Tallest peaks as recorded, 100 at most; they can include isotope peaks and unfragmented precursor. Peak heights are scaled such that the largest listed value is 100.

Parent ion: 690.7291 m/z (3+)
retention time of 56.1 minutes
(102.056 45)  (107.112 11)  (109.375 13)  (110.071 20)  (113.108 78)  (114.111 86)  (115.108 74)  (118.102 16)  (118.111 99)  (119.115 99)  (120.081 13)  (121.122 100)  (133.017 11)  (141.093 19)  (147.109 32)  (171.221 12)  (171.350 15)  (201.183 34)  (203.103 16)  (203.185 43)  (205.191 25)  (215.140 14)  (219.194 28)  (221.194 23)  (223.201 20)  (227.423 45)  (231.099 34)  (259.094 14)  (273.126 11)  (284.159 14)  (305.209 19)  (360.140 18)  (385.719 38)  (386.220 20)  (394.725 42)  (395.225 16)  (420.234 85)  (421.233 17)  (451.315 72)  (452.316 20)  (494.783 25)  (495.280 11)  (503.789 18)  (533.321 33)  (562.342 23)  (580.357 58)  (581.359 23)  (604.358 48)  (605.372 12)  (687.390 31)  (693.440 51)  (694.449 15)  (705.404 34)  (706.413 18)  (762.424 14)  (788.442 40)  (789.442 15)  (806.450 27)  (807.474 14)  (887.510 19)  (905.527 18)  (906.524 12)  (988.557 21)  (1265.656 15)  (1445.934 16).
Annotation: 451.32 (y1), 580.36 (y2), 693.44 (y3), 420.23 (b1), 533.32 (b2), 604.36 (b3), 705.40 (b4), 806.45 (b5), 562.34 (y2-H2O), 687.39 (b4-H2O), 788.44 (b5-H2O), 887.51 (b6-H2O), 988.56 (b7-H2O), 203.10 (internal-TT), 360.14 (internal-TEE), 102.06 (Imm-E), 305.21 (whole tag), 113.11 (reporter ion), 114.11 (reporter ion), 115.11 (reporter ion), 118.10 (reporter ion), 118.11 (reporter ion), 119.12 (reporter ion), 121.12 (reporter ion), 421.23 (b1 13C), 452.32 (y1 13C), 581.36 (y2 13C), 694.45 (y3 13C), 706.41 (b4 13C), 789.44 (b5-H2O 13C)
Assignment: (itraq8)-N(deam)LATTVTEEILEK(itraq8)
Match confidence: 99%
Alternative assignments: none
Formula: C77[13C]14H156N20[15N]2O31
Calculated mass: 2069.1717 Da
Mass error: -3.0 ppm
Explained intensity: 64%
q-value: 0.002
Residues the ladder does not order: V6-I10

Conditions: The material is from Capra hircus. Sample conditions: strain: Anhui white goat; material: ovary; itraq mix: prepubertal and pubertal ovaries. Enzymatic digestion was performed using trypsin. Instrument of acquisition: Q Exactive HF.